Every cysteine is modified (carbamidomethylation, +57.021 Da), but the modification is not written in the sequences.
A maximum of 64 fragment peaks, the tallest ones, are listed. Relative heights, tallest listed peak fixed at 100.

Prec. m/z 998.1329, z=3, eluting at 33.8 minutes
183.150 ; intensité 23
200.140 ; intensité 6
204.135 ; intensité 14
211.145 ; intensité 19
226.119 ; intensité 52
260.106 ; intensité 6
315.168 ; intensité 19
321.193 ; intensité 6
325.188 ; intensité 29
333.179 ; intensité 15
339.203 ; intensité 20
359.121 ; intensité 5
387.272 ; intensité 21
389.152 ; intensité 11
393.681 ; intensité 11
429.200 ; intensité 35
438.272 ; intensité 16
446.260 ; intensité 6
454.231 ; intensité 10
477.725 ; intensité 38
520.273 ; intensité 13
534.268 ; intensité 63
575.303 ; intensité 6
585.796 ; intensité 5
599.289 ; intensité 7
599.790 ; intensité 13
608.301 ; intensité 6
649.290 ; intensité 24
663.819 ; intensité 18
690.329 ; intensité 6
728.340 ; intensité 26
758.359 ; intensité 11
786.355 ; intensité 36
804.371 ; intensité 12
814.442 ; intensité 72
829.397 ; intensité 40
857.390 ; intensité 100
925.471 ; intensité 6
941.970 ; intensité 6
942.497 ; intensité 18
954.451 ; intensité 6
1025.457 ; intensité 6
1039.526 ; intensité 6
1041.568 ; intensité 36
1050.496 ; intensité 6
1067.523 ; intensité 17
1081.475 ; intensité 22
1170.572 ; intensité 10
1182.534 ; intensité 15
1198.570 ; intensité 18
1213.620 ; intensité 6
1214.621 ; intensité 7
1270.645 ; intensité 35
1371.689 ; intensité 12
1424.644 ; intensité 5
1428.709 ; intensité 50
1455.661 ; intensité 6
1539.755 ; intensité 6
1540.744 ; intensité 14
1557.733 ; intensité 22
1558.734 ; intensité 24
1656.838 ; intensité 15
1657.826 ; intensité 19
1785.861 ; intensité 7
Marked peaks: 204.135 [y2], 333.179 [y3], 446.260 [y4], 575.303 [y5], 690.329 [y6], 804.371 [y7], 1081.475 [y10], 1182.534 [y11], 1424.644 [y13], 534.268 [b4], 649.290 [b5], 786.355 [b6], 393.681 [b6(2+)], 857.390 [b7], 429.200 [b7(2+)], 954.451 [b8], 477.725 [b8(2+)], 1067.523 [b9], 1198.570 [b10], 599.790 [b10(2+)], 663.819 [b11(2+)], 1455.661 [b12], 728.340 [b12(2+)], 315.168 [y3-H2O], 1050.496 [b9-NH3], 758.359 [a6], 829.397 [a7], 1170.572 [a10], 183.150 [int PL-CO], 211.145 [int PL], 260.106 [int MQ], 359.121 [int NDE], 389.152 [int MQE], 599.289 [int PLMQE]
Possible peptides:
  YVDRDHAPLMQEINQTGGYNDEIEGK (high)
Precursor mass error: +3.3 ppm
Cleavages seen: 18 of 25
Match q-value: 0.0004
Cleavage: one end was not made by the enzyme

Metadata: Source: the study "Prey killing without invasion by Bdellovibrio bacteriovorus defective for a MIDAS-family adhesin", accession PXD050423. The sample was digested using trypsin. MS instrument: Q Exactive | fragmentation: HCD.